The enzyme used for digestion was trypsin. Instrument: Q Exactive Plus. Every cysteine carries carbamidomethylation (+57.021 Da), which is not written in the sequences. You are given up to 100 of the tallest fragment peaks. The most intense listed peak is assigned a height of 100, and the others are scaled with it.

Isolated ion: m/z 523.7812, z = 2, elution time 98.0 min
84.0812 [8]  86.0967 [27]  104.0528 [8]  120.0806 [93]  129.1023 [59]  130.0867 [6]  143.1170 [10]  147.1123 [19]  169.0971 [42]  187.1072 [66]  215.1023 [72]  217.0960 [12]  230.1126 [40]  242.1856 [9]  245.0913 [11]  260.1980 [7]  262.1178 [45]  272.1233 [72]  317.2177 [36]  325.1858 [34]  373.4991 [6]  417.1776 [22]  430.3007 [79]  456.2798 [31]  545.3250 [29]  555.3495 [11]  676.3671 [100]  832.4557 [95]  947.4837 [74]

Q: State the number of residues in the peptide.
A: Residues: 10.

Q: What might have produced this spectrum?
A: VDGVMDLGIK (0.99)

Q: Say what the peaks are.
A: Imm-K-NH3 84.0812, Imm-L/I 86.0967, Imm-M 104.0528, y1-H2O 129.1023, y1-NH3 130.0867, y1 147.1123, a2 187.1072, b2 215.1023, y2-H2O 242.1856, y2 260.1980, b3 272.1233, y3 317.2177, internal MDLG 417.1776, y4 430.3007, y5 545.3250, y6 676.3671, y8 832.4557, y9 947.4837